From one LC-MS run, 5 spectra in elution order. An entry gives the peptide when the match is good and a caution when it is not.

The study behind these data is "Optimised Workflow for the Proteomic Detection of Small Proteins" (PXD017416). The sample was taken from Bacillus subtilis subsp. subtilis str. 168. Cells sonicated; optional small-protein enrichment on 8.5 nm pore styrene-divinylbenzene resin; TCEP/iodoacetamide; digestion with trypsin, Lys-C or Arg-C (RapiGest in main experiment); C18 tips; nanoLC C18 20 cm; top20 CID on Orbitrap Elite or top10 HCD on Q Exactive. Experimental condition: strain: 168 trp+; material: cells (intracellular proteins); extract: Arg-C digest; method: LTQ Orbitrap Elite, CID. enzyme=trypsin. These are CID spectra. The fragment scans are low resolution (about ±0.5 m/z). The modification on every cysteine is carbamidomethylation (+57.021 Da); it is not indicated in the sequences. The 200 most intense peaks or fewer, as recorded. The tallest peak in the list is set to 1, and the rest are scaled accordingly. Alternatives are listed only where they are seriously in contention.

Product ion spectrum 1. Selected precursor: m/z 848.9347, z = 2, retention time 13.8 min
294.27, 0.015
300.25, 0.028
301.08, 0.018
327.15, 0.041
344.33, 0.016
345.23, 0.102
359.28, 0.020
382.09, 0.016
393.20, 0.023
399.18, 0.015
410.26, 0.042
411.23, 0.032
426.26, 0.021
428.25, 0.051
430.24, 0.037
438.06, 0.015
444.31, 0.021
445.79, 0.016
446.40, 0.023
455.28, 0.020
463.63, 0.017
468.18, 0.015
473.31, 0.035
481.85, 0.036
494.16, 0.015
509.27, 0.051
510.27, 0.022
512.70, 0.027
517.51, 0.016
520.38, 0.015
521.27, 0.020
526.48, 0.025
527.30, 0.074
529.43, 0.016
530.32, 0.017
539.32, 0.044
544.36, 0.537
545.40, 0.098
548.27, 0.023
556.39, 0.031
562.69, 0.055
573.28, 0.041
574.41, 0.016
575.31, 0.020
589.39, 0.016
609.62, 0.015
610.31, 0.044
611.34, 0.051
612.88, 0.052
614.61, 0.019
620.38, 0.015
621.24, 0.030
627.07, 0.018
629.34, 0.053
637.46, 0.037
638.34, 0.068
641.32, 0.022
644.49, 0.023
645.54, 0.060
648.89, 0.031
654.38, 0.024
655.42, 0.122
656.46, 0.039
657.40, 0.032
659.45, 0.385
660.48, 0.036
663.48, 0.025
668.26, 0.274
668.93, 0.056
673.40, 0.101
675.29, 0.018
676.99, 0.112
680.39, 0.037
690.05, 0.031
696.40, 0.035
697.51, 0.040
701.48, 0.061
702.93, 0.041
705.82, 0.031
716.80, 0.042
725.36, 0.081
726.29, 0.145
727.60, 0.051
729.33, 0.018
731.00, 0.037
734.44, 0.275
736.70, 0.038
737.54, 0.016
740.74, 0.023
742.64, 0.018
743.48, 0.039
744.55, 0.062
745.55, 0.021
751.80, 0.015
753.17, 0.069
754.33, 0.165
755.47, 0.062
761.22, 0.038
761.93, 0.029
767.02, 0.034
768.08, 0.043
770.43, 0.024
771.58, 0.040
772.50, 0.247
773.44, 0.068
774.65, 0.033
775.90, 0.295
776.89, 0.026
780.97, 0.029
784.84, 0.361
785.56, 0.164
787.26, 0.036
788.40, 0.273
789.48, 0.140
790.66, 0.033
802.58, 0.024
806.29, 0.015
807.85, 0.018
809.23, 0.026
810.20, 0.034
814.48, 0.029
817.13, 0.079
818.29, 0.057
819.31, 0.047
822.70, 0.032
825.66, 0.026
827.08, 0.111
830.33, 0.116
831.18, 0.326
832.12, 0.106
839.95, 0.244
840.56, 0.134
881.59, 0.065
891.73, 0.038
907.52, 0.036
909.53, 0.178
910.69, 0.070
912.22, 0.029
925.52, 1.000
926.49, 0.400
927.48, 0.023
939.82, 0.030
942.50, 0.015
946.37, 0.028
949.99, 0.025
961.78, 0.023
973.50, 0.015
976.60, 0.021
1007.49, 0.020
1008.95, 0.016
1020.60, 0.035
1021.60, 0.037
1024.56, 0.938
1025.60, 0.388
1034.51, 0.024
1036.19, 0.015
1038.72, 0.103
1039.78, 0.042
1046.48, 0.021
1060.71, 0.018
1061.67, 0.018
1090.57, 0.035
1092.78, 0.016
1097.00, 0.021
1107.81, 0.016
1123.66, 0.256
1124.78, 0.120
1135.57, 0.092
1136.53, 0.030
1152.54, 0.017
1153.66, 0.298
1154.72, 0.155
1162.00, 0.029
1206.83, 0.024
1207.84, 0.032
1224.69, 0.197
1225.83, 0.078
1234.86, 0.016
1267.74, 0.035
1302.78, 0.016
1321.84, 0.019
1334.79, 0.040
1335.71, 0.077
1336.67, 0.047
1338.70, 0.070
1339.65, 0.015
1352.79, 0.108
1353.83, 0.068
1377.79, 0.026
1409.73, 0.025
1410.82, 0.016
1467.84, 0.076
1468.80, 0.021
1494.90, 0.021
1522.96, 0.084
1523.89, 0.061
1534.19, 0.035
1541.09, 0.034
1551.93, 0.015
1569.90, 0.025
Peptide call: KTN[+0.9840]QTVVHEDNAAIR
Probability correct: 90%
Other contenders: KTNQ[+0.9840]TVVHEDNAAIR 5%
Calculated monoisotopic mass: 1695.8540 Da
Explained intensity: 61%
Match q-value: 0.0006
Protein match: Large ribosomal subunit protein uL30 (rpmD, P19947)
Species: Bacillus subtilis
Measured neutral mass: 1695.855 Da
Annotation (best match):
925.52: y8
1024.56: y9
544.36: y5
926.49: y8 M+1
1025.60: y9 M+1
659.45: y6
784.84: y14++
1153.66: b10
775.90: y14-H2O++
734.44: y13++
788.40: y7
1123.66: y10
772.50: b7
839.95: p-H2O++
1224.69: y11
909.53: b8
1154.72: b10 M+1
789.48: y7 M+1
655.42: b6-H2O
1124.78: y10 M+1
676.99: y12++
1352.79: y12
1038.72: b9
345.23: b3
673.40: b6
545.40: y5 M+1
1135.57: b10-H2O
1522.96: b14
1225.83: y11 M+1
1335.71: y12-NH3
1467.84: y13
1338.70: b12
910.69: b8 M+1
773.44: b7 M+1
1353.83: y12 M+1
1523.89: b14 M+1
1336.67: y12-NH3 M+1
1039.78: b9 M+1
327.15: b3-H2O
1334.79: y12-H2O
1021.60: b9-NH3
430.24: y4
907.52: y8-H2O
660.48: y6 M+1
1020.60: b9-H2O
1267.74: b11
473.31: b4
556.39: b5-H2O
1409.73: b13
770.43: y7-H2O
1468.80: y13 M+1
455.28: b4-H2O
359.28: y3
1410.82: b13 M+1
1339.65: b12 M+1

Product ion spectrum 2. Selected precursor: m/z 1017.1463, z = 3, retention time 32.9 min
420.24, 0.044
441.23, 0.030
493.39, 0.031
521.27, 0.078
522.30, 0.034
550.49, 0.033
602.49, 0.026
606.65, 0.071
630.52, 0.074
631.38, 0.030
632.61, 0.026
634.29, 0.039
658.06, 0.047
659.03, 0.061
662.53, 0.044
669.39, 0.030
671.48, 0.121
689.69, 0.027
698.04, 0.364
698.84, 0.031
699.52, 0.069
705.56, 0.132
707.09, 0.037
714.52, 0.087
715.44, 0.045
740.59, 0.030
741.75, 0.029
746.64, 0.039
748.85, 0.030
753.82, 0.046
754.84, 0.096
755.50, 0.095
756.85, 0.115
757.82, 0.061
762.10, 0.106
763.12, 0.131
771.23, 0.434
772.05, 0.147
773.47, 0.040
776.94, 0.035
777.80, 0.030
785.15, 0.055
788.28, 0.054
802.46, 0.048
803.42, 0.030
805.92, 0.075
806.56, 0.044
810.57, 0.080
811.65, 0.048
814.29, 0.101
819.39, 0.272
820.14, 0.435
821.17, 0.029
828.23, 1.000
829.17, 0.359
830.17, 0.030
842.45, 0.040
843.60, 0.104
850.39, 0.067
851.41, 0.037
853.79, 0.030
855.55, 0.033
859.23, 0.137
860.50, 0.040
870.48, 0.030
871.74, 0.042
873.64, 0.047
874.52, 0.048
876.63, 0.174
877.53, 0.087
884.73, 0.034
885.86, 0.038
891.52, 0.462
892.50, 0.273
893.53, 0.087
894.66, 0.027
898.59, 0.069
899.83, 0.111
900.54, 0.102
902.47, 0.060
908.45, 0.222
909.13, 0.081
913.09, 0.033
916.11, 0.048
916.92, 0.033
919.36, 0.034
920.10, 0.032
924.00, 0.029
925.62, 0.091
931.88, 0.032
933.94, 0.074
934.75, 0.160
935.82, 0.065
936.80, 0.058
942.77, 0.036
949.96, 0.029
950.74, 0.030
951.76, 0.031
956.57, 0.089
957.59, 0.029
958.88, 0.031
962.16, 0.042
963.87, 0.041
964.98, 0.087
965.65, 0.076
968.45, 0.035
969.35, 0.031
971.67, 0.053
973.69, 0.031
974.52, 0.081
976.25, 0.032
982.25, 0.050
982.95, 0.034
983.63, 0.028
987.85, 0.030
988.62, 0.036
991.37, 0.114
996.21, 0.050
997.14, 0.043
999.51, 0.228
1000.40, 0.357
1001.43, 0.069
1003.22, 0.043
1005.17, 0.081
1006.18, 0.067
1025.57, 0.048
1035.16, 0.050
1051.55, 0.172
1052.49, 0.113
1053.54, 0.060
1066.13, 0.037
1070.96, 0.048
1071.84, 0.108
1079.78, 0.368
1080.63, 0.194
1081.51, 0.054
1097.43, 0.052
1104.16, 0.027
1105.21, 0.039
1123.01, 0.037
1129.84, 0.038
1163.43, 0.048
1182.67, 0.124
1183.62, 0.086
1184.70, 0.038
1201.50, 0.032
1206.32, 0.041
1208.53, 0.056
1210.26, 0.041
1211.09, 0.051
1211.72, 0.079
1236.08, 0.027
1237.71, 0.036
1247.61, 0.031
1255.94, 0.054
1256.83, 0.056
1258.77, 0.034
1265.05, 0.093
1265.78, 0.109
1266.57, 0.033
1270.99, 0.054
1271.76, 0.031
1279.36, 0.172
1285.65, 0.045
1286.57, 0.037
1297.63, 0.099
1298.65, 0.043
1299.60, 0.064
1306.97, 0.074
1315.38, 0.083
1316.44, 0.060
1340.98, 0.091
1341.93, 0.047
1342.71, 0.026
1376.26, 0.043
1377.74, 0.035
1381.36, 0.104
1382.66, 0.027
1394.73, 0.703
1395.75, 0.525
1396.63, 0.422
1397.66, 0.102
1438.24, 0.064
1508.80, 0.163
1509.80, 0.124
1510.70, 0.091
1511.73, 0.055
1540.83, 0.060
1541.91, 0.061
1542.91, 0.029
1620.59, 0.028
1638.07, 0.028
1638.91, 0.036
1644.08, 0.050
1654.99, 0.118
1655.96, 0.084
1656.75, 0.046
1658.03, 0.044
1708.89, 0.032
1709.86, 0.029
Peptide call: IIHEHPDKQIESLNPDMCPCLTMNR as its M+1 isotope
Probability correct: 50%
Other contenders: IIHEHPDKQIESLN[+0.9840]PDMCPCLTMNR 30%; IIHEHPDKQ[+0.9840]IESLNPDMCPCLTMNR 20%
Protein match: Quinolinate synthase (nadA, Q9KWZ1)
Species: Bacillus subtilis
Measured neutral mass: 3048.417 Da (M+1 peak)
Annotation (best match):
828.23: b14++
1394.73: y11
1395.75: y11 M+1
891.52: y7
771.23: b13++
1079.78: b18++
698.04: y11++
892.50: y7 M+1
999.51: b17++
876.63: b15++
1051.55: y8
1508.80: y12
705.56: b12-H2O++
1182.67: y9
1509.80: y12 M+1
1654.99: b14
1052.49: y8 M+1
762.10: b13-H2O++
1297.63: y10
754.84: y12++
1265.05: b21++
1340.98: b11
714.52: b12++
1183.62: y9 M+1
1655.96: b14 M+1
1315.38: b22++
1211.72: b10
521.27: y4
630.52: b5
1541.91: b13 M+1
1540.83: b13
1341.93: b11 M+1
420.24: y3
1298.65: y10 M+1
842.45: b7
522.30: y4 M+1
1708.89: y14
493.39: b4
631.38: b5 M+1
1709.86: y14 M+1

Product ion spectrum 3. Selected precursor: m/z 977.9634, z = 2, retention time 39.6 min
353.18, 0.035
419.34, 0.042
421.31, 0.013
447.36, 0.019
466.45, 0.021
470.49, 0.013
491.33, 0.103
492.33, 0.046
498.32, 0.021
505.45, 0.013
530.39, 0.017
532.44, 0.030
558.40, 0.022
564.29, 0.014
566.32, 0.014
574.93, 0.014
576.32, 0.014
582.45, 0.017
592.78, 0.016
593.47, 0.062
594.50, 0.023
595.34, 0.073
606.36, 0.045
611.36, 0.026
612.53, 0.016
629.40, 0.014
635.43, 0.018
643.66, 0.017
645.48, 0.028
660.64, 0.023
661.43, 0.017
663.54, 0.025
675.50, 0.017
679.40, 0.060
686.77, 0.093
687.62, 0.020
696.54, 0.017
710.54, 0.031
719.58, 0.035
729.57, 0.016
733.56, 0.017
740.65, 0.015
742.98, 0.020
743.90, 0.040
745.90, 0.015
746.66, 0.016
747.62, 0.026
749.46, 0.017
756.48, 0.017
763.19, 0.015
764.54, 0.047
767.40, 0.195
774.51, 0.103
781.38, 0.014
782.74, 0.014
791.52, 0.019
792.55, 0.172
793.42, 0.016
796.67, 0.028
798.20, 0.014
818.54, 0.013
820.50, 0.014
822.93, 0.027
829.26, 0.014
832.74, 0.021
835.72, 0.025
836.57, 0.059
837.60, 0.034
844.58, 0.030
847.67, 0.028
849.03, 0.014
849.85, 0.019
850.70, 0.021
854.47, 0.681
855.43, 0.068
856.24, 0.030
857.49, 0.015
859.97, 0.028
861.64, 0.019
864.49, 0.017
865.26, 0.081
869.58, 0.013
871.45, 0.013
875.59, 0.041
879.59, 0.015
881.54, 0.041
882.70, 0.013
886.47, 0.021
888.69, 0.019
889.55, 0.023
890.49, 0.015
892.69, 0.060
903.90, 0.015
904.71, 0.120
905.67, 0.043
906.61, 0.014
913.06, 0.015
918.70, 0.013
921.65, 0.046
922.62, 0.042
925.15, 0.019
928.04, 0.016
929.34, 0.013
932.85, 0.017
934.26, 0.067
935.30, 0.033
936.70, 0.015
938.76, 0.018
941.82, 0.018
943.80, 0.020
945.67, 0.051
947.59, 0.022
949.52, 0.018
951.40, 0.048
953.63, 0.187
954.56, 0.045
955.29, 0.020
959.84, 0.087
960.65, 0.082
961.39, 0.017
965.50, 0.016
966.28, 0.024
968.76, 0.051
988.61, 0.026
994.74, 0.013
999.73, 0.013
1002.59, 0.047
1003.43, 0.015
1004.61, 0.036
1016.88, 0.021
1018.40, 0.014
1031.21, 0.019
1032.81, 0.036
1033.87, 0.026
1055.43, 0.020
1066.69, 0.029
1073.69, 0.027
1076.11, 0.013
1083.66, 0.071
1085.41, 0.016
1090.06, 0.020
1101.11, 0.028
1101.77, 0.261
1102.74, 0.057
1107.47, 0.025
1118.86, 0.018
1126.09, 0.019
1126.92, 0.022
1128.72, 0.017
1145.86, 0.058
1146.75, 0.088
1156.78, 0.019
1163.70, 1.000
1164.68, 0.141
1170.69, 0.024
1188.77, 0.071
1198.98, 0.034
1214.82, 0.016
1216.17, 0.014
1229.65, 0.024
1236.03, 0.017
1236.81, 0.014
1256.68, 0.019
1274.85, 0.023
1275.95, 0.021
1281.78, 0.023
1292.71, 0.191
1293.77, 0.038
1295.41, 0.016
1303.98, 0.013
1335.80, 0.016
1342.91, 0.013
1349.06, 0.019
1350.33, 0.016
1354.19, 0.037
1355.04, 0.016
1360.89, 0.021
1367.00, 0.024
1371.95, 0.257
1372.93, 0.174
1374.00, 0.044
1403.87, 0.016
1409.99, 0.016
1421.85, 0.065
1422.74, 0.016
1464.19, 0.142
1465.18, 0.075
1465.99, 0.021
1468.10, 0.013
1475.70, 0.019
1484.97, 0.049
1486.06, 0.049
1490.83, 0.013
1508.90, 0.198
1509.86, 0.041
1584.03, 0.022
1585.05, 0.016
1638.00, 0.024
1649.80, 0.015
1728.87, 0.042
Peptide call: ILGYSEEPLVSGDYNGNK
Probability correct: 99%
Calculated monoisotopic mass: 1953.9320 Da
Explained intensity: 48%
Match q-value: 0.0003
Protein match: Glyceraldehyde-3-phosphate dehydrogenase 1 (gapA, P09124)
Species: Bacillus subtilis
Measured neutral mass: 1953.912 Da
Annotation:
1163.70: y11
854.47: y8
1101.77: b10
1508.90: y14
767.40: y7
1292.71: y12
953.63: y9
792.55: b7
1164.68: y11 M+1
774.51: b7-H2O
1146.75: y11-NH3
865.26: y16++
595.34: y5
1083.66: b10-H2O
1188.77: b11
855.43: y8 M+1
1421.85: y13
1102.74: b10 M+1
1002.59: b9
764.54: a7
954.56: y9 M+1
1728.87: y16
419.34: a4
1509.86: y14 M+1
1293.77: y12 M+1
710.54: y6
1066.69: y10
645.48: b6-H2O
663.54: b6
1638.00: b15
1170.69: b11-H2O
889.55: b8
1360.89: b13
1422.74: y13 M+1
793.42: b7 M+1
1003.43: b9 M+1
890.49: b8 M+1

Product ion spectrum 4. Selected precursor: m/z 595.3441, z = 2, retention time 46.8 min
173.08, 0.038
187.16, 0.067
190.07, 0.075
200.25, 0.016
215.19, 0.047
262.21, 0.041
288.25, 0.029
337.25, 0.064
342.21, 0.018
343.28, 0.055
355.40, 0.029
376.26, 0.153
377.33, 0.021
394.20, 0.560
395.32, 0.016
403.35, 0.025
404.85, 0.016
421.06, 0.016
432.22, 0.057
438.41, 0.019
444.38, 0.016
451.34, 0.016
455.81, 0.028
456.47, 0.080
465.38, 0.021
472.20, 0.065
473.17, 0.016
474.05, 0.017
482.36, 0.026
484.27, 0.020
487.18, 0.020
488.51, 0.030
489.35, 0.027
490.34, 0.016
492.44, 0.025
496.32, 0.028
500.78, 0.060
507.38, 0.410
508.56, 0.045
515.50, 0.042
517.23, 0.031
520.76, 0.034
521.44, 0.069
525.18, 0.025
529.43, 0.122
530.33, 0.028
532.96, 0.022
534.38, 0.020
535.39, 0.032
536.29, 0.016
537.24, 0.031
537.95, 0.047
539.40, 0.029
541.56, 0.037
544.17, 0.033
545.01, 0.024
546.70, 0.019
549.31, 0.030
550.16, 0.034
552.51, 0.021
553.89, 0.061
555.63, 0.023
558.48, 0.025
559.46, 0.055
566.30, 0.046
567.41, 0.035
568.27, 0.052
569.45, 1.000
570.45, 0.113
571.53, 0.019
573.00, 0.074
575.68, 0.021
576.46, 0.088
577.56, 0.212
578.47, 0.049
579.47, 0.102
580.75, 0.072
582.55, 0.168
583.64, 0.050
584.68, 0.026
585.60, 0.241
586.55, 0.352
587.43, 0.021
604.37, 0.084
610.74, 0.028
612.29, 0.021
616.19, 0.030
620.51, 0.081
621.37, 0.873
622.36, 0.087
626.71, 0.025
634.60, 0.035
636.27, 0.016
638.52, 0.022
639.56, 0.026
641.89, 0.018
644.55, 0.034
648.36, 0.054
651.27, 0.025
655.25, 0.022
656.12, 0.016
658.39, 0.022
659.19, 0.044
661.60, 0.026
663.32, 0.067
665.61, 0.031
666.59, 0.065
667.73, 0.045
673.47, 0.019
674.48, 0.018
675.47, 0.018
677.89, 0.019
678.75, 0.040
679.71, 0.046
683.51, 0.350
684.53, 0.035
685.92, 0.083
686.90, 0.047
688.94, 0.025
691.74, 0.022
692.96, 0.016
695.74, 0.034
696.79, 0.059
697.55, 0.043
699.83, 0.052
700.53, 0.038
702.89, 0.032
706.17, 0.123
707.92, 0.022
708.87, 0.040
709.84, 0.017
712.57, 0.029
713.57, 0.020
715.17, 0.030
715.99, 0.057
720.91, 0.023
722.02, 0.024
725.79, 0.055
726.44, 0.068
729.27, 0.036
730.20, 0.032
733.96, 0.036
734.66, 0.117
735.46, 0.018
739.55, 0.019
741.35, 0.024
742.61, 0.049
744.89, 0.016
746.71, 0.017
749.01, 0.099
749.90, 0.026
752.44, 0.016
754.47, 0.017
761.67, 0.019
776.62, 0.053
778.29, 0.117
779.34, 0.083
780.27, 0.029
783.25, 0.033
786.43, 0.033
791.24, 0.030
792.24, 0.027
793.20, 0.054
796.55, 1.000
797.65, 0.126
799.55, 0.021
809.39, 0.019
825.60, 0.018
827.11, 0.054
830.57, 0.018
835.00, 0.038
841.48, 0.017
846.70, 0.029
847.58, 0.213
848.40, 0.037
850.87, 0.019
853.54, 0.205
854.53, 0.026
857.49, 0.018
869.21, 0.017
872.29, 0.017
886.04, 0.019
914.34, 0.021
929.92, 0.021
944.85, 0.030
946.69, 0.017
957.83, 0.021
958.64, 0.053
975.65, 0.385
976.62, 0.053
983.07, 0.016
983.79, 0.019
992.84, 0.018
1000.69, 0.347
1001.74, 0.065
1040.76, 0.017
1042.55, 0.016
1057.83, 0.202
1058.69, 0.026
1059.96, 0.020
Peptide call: TIKLINIGFGN
Probability correct: 99%
Calculated monoisotopic mass: 1188.6867 Da
Explained intensity: 53%
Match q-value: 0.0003
Protein match: Extracellular matrix regulatory protein A (remA, Q7WY72)
Species: Bacillus subtilis
Measured neutral mass: 1188.674 Da
Annotation:
569.45: b5
796.55: b7
621.37: y6
394.20: y4
507.38: y5
975.65: y9
586.55: p-H2O++
683.51: b6
1000.69: b9
847.58: y8
853.54: b8
1057.83: b10
376.26: y4-H2O
797.65: b7 M+1
529.43: b10++
570.45: b5 M+1
622.36: y6 M+1
604.37: y6-NH3
456.47: b4
190.07: y2
1001.74: b9 M+1
337.25: y3
343.28: b3
976.62: y9 M+1
215.19: b2
508.56: y5 M+1
848.40: y8 M+1
684.53: b6 M+1
854.53: b8 M+1
1058.69: b10 M+1
377.33: y4-H2O M+1
395.32: y4 M+1

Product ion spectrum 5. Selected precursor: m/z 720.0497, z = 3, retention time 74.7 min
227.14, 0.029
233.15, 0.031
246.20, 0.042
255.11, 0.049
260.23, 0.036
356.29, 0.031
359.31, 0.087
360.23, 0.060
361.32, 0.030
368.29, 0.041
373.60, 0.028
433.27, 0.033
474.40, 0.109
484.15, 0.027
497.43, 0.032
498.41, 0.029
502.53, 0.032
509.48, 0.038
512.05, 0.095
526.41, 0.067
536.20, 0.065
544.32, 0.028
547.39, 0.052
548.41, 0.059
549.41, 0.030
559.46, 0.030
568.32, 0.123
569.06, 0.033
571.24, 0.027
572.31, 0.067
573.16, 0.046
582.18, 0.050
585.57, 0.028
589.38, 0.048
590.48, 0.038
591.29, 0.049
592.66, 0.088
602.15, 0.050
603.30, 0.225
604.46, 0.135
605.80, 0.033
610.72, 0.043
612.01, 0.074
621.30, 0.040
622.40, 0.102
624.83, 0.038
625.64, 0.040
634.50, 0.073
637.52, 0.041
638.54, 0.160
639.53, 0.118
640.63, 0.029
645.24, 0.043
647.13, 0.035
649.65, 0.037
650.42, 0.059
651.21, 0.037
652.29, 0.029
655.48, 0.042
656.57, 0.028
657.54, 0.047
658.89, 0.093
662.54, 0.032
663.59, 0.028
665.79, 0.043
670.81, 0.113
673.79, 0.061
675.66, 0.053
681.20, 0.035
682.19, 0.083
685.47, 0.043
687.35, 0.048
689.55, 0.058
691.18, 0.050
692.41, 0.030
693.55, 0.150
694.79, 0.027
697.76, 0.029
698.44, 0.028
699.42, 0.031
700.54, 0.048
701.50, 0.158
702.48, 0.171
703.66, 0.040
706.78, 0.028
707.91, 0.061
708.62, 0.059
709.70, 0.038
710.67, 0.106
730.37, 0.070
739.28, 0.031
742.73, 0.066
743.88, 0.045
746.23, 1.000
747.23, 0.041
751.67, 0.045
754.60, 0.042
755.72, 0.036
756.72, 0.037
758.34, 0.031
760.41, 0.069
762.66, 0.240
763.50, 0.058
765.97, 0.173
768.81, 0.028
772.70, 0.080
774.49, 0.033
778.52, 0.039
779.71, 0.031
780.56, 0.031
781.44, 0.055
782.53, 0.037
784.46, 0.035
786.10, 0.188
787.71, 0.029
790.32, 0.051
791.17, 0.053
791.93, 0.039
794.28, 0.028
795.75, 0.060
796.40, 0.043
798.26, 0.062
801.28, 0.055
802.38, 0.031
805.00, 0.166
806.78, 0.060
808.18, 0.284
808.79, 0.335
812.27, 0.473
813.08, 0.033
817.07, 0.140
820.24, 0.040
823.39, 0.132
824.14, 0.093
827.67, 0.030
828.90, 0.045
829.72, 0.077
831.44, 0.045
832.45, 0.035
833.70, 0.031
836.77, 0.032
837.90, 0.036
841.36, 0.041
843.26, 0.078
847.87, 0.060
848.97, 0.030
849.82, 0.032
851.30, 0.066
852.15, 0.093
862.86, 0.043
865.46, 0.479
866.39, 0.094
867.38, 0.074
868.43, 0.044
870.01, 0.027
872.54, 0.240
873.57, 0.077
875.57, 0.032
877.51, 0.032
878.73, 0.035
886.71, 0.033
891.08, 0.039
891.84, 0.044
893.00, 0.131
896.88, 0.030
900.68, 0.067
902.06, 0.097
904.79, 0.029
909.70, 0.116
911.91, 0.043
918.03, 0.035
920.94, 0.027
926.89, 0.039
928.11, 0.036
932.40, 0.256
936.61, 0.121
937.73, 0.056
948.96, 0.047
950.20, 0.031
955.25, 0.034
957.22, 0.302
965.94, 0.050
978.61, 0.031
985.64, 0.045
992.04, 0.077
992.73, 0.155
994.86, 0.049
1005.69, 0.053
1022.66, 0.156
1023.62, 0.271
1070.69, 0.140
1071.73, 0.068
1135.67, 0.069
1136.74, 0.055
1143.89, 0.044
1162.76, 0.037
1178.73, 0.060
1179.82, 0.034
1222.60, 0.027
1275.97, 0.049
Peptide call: AVNAGLLAAQILSAFDEDLAR
Probability correct: 99%
Calculated monoisotopic mass: 2157.1430 Da
Explained intensity: 22%
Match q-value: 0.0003
Protein match: N5-carboxyaminoimidazole ribonucleotide mutase (purE, P12044)
Species: Bacillus subtilis
Measured neutral mass: 2157.127 Da
Annotation:
865.46: y7
957.22: b19++
808.18: y15-H2O++
1023.62: y9
603.30: y5
638.54: b14-H2O++
1022.66: b11
992.73: b20++
817.07: y15++
568.32: b12++
936.61: y8
909.70: b10
474.40: y4
622.40: b7-NH3
902.06: y17++
512.05: b11++
866.39: y7 M+1
359.31: y3
526.41: b6
246.20: y2
356.29: b4